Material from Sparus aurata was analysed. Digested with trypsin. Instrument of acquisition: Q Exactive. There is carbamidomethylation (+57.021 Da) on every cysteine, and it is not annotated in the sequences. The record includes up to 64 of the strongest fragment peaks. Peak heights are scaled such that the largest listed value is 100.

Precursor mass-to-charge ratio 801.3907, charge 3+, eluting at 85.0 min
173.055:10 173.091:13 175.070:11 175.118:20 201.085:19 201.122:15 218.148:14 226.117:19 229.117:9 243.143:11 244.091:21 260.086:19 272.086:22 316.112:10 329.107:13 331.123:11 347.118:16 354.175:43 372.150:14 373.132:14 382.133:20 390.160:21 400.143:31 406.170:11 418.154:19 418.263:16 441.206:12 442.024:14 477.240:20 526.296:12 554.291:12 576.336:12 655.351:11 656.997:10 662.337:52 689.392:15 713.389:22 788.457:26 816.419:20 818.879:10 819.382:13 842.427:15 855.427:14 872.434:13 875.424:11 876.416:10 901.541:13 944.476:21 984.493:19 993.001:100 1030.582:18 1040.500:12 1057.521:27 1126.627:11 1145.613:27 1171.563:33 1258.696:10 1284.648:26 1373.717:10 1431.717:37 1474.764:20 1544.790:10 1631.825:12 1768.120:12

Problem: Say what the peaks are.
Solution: 993.001 (y19^2); 354.175 (internal PGAQ); 1431.717 (y13); 1171.563 (y11); 400.143 (b5-H2O); 1057.521 (y10); 1284.648 (y12); 713.389 (y7); 272.086 (b3-H2O); 244.091 (internal DGA); 944.476 (y18^2); 390.160 (a5); 816.419 (y15^2); 260.086 (internal SDG); 418.154 (b5); 984.493 (y19-NH3^2); 226.117 (internal GAP); 418.263 (y4); 347.118 (b4); 201.122 (y2-NH3); 842.427 (y8); 218.148 (y2); 329.107 (b4-H2O); 554.291 (internal PGAQSL); 1631.825 (y15); 441.206 (internal PGAQS); 576.336 (y6); 1040.500 (y10-NH3); 175.070 (b2); 331.123 (internal SDGA); 173.055 (internal DG); 1544.790 (y14)

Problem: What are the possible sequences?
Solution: SSDGAPGAQSLFLNNTEHSASLAK (0.99)
Another precursor seems to contribute: KTDIDEIVLVGGSTR (2+), giving 175.118 (y1); 477.240 (y5); 689.392 (y7); 788.457 (y8); 901.541 (y9); 1030.582 (y10); 1126.627 (b10); 1145.613 (y11); 1258.696 (y12); 1373.717 (y13); 1474.764 (y14)